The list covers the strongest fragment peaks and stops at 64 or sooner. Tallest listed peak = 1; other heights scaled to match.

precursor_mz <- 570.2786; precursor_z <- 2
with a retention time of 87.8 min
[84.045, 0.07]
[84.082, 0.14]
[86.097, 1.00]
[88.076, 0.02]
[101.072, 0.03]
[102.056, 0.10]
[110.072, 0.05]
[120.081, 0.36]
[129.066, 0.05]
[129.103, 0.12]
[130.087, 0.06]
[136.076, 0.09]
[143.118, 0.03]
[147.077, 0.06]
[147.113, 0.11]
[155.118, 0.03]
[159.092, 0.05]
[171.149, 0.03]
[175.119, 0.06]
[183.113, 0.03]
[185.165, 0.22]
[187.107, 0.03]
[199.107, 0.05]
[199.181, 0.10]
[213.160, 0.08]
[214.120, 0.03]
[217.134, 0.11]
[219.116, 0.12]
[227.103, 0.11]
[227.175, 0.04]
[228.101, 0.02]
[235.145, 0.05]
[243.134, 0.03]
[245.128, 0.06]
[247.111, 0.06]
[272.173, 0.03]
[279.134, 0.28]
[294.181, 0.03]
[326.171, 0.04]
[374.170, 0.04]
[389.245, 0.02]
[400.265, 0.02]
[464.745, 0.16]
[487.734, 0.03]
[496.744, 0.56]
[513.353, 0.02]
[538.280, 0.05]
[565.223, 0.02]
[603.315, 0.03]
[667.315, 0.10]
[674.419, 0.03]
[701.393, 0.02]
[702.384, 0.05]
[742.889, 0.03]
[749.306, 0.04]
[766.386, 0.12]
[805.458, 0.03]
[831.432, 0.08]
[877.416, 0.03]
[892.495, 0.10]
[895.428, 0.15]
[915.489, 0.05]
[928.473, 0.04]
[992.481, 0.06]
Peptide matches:
1. FPEVMM(ox)LEK (0.60)
2. FPEVM(ox)MLEK (0.40)
These differ only in where the modification sits.
Source protein: Low-affinity Fe(2+) transport protein (FET4, P40988) | Protein's organism: Saccharomyces cerevisiae | Precursor neutral mass: 1138.543 Da
Ions assigned (best match): 147.113: y1; 389.245: y3; 667.315: y5; 766.386: y6; 895.428: y7; 992.481: y8; 496.744: y8(2+); 245.128: b2; 374.170: b3; 129.103: y1-H2O; 130.087: y1-NH3; 603.315: y5-CH4SO; 702.384: y6-CH4SO; 831.432: y7-CH4SO; 877.416: y7-H2O; 464.745: y8-CH4SO(2+); 487.734: y8-H2O(2+); 217.134: a2; 538.280: precursor-CH4SO(2+); 199.107: PE-CO internal; 227.103: PE internal; 243.134: LE internal; 326.171: PEV internal; 84.045: E-H2O immonium; 84.082: K-NH3 immonium; 86.097: L/I immonium; 102.056: E immonium; 120.081: F immonium

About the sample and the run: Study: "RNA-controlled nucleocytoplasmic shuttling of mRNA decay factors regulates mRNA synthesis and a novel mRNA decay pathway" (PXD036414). The analysed material came from Saccharomyces cerevisiae. Peptides were generated by digestion with trypsin. Spectra were recorded on Q Exactive using HCD fragmentation.